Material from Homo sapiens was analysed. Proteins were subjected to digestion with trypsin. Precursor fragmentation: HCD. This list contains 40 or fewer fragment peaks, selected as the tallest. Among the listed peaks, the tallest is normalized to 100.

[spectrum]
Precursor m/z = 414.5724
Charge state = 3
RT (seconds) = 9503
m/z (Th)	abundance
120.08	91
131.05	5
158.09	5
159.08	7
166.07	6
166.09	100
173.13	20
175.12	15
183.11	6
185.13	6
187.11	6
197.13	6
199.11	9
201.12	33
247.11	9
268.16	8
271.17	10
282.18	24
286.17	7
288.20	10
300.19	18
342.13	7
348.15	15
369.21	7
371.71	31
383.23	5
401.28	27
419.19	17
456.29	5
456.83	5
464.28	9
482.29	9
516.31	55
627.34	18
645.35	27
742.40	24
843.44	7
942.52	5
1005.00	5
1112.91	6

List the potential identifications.
VSIVTPEDILR
Probability: 99%
Other contenders: n/a

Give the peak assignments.
m/z 516.31: y4+
m/z 201.12: int. SI
m/z 371.71: y6++
m/z 645.35: y5+
m/z 401.28: y3+
m/z 282.18: b3-H2O+
m/z 742.40: y6+
m/z 173.13: int. SI-CO
m/z 627.34: y5-H2O+
m/z 300.19: b3+
m/z 175.12: y1+
m/z 271.17: y2-NH3+
m/z 288.20: y2+
m/z 199.11: int. TP
m/z 482.29: b5-H2O+
m/z 342.13: int. PED
m/z 187.11: b2+
m/z 183.11: int. SI-H2O
m/z 942.52: y8+
m/z 158.09: y1-NH3+

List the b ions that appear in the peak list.
b2 and b3.

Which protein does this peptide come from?
Ubiquitin carboxyl-terminal hydrolase 14 (USP14, P54578), residues 455 to 465.